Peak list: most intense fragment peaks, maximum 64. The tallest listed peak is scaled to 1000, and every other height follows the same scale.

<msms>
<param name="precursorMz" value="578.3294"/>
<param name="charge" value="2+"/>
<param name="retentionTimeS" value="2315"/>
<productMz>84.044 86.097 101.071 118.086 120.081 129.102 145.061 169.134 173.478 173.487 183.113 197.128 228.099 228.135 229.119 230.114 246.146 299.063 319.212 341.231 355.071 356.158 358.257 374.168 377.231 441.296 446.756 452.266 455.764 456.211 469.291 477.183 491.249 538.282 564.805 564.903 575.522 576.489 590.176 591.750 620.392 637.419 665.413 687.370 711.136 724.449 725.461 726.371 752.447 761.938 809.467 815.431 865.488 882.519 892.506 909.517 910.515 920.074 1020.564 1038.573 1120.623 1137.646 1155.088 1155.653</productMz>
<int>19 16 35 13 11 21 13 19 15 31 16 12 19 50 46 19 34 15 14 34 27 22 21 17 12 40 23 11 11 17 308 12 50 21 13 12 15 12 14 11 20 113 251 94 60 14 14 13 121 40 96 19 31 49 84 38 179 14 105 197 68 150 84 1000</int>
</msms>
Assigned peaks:
y1: 118.086
y2: 246.146
y5: 491.249
y7: 687.370
y8: 815.431
b3: 341.231
b4: 469.291
b6: 665.413
b7: 752.447
b8: 809.467
b9: 910.515
b9^2+: 455.764
b10: 1038.573
y2-18: 228.135
y2-17: 229.119
b4-17: 452.266
b9-18: 892.506
b9-18^2+: 446.756
b10-18: 1020.564
a4: 441.296
a6: 637.419
a7: 724.449
a9: 882.519
precursor: 1155.653
internal-SG: 145.061
internal-PV-28: 169.134
internal-PV: 197.128
internal-TQ: 230.114
internal-SGTQ: 374.168
immonium Q-17: 84.044
immonium L/I: 86.097
immonium Q: 101.071
Top hit: RLAQPVSGTQV
Confidence in the match: very strong
Calculated mass: 1154.6408 Da
Precursor mass error: +3.0 ppm
Intensity explained: 78%
Bonds covered: 7 of 10
From protein: Nuclear transcription factor Y subunit gamma (NFYC, Q13952)
Position in protein: 252-262
Organism: Homo sapiens
Measured neutral mass: 1154.644 Da
Residues the ladder does not order: R1-A3, P5-V6

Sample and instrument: Sample species: Homo sapiens. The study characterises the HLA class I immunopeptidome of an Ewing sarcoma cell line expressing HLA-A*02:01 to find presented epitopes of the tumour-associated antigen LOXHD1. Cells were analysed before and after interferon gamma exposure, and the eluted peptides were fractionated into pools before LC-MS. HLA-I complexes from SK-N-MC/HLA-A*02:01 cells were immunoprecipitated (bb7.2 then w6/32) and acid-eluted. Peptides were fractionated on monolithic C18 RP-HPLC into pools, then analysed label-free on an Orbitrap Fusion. Sample conditions: run type: fraction series; strain: SK-N-MC expressing HLA-A*02:01; material: cells; health: Ewing sarcoma; treatment: untreated; extract: HLA class I peptides (bb7.2 immunoprecipitation); fraction: 2. Note that the peptides were measured with no protease digestion. Source instrument: Orbitrap Fusion.